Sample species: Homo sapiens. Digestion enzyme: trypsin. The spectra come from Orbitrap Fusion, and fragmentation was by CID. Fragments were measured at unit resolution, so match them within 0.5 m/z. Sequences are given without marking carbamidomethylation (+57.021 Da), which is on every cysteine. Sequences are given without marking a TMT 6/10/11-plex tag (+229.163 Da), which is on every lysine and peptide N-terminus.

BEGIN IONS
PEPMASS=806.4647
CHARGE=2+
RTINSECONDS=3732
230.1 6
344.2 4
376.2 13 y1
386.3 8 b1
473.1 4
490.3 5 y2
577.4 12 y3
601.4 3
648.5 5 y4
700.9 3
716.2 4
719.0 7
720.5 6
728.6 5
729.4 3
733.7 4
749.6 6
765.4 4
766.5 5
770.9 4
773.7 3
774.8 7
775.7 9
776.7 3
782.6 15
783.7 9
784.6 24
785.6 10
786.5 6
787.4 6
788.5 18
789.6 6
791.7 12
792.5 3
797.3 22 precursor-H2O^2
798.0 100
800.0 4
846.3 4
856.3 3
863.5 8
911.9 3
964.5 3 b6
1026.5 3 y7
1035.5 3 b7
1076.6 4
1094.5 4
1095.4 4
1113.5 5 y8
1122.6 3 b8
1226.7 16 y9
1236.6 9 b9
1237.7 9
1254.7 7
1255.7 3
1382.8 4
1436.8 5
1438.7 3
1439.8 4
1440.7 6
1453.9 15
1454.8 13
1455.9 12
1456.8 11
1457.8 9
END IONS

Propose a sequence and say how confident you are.
RLSYNTASNK - firm, 99%

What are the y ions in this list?
y1, y2, y3, y4, y7, y8 and y9.

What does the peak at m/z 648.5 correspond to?
m/z 648.5 = y4; the last 4 residues (ASNK), charge 1+.